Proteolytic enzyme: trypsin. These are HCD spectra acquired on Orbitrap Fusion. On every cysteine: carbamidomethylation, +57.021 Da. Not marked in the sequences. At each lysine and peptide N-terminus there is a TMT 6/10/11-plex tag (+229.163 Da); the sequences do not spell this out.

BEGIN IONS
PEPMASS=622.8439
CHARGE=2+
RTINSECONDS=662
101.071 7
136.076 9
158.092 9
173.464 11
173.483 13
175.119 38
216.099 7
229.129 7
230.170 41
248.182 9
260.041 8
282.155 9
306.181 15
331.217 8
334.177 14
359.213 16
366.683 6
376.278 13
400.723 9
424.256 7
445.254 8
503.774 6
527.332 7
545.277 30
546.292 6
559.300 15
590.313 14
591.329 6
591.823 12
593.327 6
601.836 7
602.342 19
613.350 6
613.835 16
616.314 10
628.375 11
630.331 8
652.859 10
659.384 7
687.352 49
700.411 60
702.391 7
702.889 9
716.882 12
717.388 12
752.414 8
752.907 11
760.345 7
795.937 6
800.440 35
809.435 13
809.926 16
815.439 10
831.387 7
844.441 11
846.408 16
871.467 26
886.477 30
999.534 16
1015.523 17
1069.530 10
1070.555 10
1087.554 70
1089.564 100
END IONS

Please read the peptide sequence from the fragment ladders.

Precursor (2+) at m/z 622.8439: neutral mass 1243.673 Da.

Stepping through the y ions from the C-terminus, beginning from water plus a proton (19.018):
y1 175.119: +156.101 = R
y(n) 445.254: +270.135 = a gap that could be N + R
y(n) 700.411: +255.157 = a gap that could be R + V
y(n) 815.439: +115.028 = D
y(n) 886.477: +71.038 = A
Final y -> MH+: 358.20 = E with the terminal +229.16

Beginning at a proton (1.007), read the b ions from the N-terminus:
b1 359.213: +358.206 = E with the terminal +229.16
b(n) 545.277: +186.064 = a gap that could be W, or A + D, or E + G
b(n) 616.314: +71.037 = A
b(n) 687.352: +71.038 = A
b(n) 800.440: +113.088 = L/I
b(n) 871.467: +71.027 = A
b(n) 999.534: +128.067 = Q
How far from the last b ion to MH+ minus water? 227.14 = a gap that could be A + R, or L/I + N, or Q + V

b 999.534 plus y 175.119 differs from the neutral mass plus two protons by 71.03 = A

matched_peptide = EADAALAQAR; calculated_mass = 1243.672 Da. Note that the steps do not separate L from I.

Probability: 0.99
Matched peaks: 700.411 -> y7; 687.352 -> b5; 230.170 -> tag ion; 175.119 -> y1; 800.440 -> b6; 545.277 -> b3; 886.477 -> y9; 871.467 -> b7; 359.213 -> b1; 613.835 -> p-H2O^2; 999.534 -> b8; 616.314 -> b4; 815.439 -> y8; 158.092 -> y1-NH3; 331.217 -> a1; 445.254 -> y4; 229.129 -> y2-NH3; 101.071 -> Imm-Q